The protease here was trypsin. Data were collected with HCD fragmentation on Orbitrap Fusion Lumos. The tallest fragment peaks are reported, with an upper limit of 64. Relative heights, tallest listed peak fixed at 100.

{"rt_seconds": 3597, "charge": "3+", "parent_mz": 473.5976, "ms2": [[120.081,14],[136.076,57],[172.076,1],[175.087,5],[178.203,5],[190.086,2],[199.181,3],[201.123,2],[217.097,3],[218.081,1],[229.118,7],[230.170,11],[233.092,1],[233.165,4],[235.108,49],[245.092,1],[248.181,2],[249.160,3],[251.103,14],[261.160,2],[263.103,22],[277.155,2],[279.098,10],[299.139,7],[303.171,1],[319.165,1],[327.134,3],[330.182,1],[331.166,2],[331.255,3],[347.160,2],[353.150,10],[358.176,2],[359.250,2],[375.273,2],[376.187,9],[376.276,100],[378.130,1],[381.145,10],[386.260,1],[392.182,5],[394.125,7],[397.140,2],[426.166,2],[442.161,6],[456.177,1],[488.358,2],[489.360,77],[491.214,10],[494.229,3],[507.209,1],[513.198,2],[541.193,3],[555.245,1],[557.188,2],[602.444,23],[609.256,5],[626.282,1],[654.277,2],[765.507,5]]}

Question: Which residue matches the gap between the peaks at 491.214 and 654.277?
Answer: The gap comes to 163.063. The residue that fits is tyrosine (Y), residue mass 163.063.

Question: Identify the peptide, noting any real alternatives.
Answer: DFIDYYLIK[TMT6plex]
Match confidence: very high
Could also be: none

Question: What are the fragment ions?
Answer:
- imm F, 120.081
- imm Y, 136.076
- internal ID-CO, 201.123
- internal ID, 229.118
- whole tag, 230.170
- internal FI-CO, 233.165
- a2, 235.108
- b2-H2O, 245.092
- internal YL-CO, 249.160
- internal DY-CO, 251.103
- internal FI, 261.160
- b2, 263.103
- internal YL, 277.155
- internal DY, 279.098
- internal YY-CO, 299.139
- internal YY, 327.134
- b3-H2O, 358.176
- y1-NH3, 359.250
- b3, 376.187
- y1, 376.276
- internal IDY, 392.182
- internal DYY, 442.161
- y2, 489.360
- b4, 491.214
- internal IDYY, 555.245
- y3, 602.444
- a5, 626.282
- b5, 654.277
- y4, 765.507

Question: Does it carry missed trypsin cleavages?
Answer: Missed cleavages: none.

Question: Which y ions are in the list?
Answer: y1, y2, y3 and y4.